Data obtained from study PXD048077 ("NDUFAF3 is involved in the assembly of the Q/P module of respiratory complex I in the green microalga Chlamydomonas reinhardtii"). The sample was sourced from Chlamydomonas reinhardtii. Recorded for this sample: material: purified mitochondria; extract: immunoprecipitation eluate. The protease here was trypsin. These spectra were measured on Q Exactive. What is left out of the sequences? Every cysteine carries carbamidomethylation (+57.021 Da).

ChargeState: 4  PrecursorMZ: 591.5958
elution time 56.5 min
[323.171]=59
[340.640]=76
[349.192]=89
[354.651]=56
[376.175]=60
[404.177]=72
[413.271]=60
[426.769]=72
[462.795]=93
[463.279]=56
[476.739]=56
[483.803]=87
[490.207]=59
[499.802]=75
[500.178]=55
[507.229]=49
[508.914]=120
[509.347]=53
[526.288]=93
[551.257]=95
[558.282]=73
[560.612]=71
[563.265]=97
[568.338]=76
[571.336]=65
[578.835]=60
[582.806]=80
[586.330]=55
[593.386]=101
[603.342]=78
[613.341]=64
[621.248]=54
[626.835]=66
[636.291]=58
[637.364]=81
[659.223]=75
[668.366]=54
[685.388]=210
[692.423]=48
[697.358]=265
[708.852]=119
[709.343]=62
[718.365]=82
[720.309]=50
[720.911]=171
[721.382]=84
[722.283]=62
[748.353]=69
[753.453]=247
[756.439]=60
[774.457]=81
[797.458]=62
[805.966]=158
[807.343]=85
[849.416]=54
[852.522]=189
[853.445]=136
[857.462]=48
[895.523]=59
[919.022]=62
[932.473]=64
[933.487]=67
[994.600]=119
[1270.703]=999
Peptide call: KVLVSPEVAAVPLKDVDGQLASK
Chance of being right: 0.90
Formula: C106H183N27O33; Calculated monoisotopic mass: 2362.3472 Da; Mass error: +2.9 ppm; Matched intensity: 43%; Cleavages seen: 9 of 22; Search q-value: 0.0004; Precursor neutral mass: 2362.354 Da; Stretches of unproven order: K1-S5, P6-E7, P12-K14, D15-V16, G18-K23
What each peak is: {"y12": 1270.703, "b7": 753.453, "y13^2": 685.388, "b8": 852.522, "y14^2": 720.911, "y16^2": 805.966, "b10": 994.600, "y7": 718.365, "y6": 603.342, "b8^2": 426.769, "y9": 932.473, "y18^2": 919.022, "y16-17^2": 797.458, "y15^2": 756.439, "y6-17": 586.330, "int PLKDVD": 668.366, "b5-18": 509.347}